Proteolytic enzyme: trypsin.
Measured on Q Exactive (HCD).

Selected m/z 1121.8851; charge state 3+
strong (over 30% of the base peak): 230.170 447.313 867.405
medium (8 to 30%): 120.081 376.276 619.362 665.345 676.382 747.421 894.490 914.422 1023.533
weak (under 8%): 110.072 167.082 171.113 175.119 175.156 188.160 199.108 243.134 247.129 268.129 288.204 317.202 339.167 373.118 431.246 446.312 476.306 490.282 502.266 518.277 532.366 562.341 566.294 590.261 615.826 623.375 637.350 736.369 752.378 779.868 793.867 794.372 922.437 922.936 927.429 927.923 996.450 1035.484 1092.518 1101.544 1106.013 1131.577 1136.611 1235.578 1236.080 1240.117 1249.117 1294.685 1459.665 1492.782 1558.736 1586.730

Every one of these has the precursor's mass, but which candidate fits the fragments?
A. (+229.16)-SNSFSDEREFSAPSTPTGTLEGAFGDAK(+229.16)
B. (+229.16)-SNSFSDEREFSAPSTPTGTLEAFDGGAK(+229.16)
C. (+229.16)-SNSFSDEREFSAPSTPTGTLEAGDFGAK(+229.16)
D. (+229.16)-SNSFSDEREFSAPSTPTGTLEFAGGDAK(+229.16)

D, sequence (+229.16)-SNSFSDEREFSAPSTPTGTLEFAGGDAK(+229.16). The b and y ions that match come to 21 for A, 20 for B, 19 for C and 23 for D.

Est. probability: 99%
Interpreted peaks:
  120.081 immonium F
  171.113 int TP-CO
  199.108 int TP
  230.170 intact tag
  243.134 int LE
  317.202 b1
  376.276 y1
  431.246 b2
  447.313 y2
  490.282 a3
  518.277 b3
  562.341 y3
  619.362 y4
  637.350 a4
  665.345 b4
  676.382 y5
  747.421 y6
  752.378 b5
  793.867 b12^2
  794.372 b12^2+i
  867.405 b6
  894.490 y7
  927.429 b15-H2O^2
  927.923 b15-NH3^2
  996.450 b7
  1023.533 y8
  1035.484 b17^2
  1106.013 b19-NH3^2
  1136.611 y9
  1235.578 b21^2
  1236.080 b21^2+i
  1240.117 y22-H2O^2
  1249.117 y22^2
  1294.685 y11
  1492.782 y13
  1558.736 a12
  1586.730 b12